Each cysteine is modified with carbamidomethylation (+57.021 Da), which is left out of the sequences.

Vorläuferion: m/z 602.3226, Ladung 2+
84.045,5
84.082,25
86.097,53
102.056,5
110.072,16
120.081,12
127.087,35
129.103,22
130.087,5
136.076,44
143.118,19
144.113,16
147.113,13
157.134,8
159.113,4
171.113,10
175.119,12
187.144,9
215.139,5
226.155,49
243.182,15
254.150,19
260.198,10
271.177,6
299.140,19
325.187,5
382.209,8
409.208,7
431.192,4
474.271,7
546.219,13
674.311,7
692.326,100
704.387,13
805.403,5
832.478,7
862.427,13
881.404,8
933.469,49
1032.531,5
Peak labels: E-H2O immonium 84.045, K-NH3 immonium 84.082, L/I immonium 86.097, E immonium 102.056, F immonium 120.081, y1-H2O 129.103, y1-NH3 130.087, int. VA-CO 143.118, a1 144.113, y1 147.113, int. VA 171.113, a2 243.182, b2-NH3 254.150, b2 271.177, b3-NH3 325.187, b4-NH3 382.209, y3 409.208, int. PGEF 431.192, int. PGEFD 546.219, y6-H2O 674.311, y6 692.326, y7 805.403, y8 862.427, y9 933.469, y10 1032.531
Peptide matches: {"K[+43.0058]VAGIPGEFDK": "probable, 85%"}
Molecular formula: C54H86N14O17; Intensity explained: 64%; Bonds covered: 7 of 10; From protein: Erythronate-4-phosphate dehydrogenase (pdxB, A0A0M7G5B6); Measured neutral mass: 1202.631 Da; Stretches of unproven order: P6-E8, F9-D10

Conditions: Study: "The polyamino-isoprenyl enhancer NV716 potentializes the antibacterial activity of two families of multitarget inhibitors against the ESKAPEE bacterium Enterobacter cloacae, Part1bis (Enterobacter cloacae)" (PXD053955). The sample under study is from Enterobacter cloacae. Sample conditions: strain: ATCC 23355; material: cell lysate; extract: streptavidin enrichment of click-labelled proteins. Digestion enzyme: trypsin. Spectrometer: Q Exactive Plus. Fragments with a clear isotope pattern were recalculated as singly charged ions.